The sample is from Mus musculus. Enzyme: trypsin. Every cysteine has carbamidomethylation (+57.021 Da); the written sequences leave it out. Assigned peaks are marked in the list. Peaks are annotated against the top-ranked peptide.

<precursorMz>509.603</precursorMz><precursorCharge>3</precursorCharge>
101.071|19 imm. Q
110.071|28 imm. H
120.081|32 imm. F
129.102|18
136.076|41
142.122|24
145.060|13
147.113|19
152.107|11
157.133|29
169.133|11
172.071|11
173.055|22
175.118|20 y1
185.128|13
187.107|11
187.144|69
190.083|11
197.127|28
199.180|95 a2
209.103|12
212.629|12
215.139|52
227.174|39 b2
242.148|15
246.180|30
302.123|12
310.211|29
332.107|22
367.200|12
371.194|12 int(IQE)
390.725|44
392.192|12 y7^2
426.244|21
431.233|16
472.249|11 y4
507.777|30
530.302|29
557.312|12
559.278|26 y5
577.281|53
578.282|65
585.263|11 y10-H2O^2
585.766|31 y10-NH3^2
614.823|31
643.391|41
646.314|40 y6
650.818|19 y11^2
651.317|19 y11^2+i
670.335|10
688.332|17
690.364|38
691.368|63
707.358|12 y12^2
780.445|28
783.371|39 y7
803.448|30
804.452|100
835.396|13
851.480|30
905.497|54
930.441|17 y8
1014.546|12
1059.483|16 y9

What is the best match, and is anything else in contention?
  LLIQEFHSSPAER, probability 0.99
Likely co-fragmented peptide: DGQDVYAHLVQQR (3+), giving b2 173.055, y3 431.233, y4 530.302, y5 643.391, y6 780.445, y7 851.480, y8 1014.546